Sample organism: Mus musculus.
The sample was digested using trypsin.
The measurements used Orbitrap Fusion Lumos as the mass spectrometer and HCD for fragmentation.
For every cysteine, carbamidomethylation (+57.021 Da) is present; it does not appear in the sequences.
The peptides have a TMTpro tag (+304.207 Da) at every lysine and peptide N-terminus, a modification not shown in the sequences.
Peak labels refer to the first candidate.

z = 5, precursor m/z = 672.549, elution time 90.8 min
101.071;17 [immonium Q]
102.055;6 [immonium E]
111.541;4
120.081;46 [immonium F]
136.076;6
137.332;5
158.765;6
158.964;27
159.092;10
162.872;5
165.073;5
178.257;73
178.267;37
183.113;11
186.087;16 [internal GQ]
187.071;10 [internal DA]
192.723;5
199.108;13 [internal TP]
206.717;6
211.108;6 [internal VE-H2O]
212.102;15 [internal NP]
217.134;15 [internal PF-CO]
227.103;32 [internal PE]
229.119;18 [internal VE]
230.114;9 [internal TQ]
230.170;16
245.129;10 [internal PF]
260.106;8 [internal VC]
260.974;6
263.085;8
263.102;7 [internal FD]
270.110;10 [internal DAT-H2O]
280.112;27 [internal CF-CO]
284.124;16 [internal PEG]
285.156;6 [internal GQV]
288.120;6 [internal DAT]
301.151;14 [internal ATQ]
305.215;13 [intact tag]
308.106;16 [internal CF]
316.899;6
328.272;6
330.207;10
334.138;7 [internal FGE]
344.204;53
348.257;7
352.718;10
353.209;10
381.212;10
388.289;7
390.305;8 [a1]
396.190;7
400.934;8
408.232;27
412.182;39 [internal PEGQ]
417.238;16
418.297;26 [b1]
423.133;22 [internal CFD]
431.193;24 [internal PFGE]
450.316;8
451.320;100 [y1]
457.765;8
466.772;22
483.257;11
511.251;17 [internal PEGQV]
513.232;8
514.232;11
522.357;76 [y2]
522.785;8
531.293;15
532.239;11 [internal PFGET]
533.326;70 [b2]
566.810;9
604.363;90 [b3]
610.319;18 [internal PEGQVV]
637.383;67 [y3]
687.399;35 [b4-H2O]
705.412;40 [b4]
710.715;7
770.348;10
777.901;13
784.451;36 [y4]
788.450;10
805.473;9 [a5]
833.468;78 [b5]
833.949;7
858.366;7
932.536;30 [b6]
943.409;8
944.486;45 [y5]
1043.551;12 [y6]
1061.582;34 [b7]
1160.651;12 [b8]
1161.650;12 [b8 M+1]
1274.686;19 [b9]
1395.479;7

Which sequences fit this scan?
IDATQVEVNPFGETPEGQVVCFDAK, probability 99%

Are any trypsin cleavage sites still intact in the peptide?
None present.

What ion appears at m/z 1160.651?
For m/z 1160.651, the assignment is b8: the first 8 residues (IDATQVEV), charge 1+.

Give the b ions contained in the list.
b1, b2, b3, b4, b5, b6, b7, b8 and b9.

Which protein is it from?
Succinate--CoA ligase [GDP-forming] subunit beta, mitochondrial (Suclg2, Q9Z2I8), residues 236 to 260.